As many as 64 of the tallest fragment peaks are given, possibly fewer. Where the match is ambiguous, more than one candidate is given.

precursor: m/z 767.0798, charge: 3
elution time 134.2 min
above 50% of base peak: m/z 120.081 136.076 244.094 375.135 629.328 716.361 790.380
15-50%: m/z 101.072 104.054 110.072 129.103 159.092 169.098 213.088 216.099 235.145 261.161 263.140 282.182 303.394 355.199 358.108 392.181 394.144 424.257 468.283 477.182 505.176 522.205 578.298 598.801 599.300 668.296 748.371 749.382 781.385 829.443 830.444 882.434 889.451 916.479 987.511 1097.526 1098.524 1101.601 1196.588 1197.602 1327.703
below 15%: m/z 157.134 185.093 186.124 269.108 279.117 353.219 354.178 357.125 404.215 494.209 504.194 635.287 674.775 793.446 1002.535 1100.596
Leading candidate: YVEIPEKIPDIIVPDLTGC(cam)K (90%)
Elemental formula: C105H171N23O32S; Theoretical neutral mass: 2298.2181 Da; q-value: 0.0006; Species: Drosophila melanogaster; Residues whose order the peaks leave open: Y1-V2, I4-I8, P9-I11, P14-D15, L16-K20
Fragment matches: 129.103 [y1-H2O]; 136.076 [imm Y]; 235.145 [a2]; 263.140 [b2]; 392.181 [b3]; 578.298 [y5]; 790.380 [y7]; 889.451 [y8]; 1002.535 [y9]; 1327.703 [y12]

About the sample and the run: Species of origin: Drosophila melanogaster. Proteins were cut into peptides with trypsin. The method of fragmentation was HCD.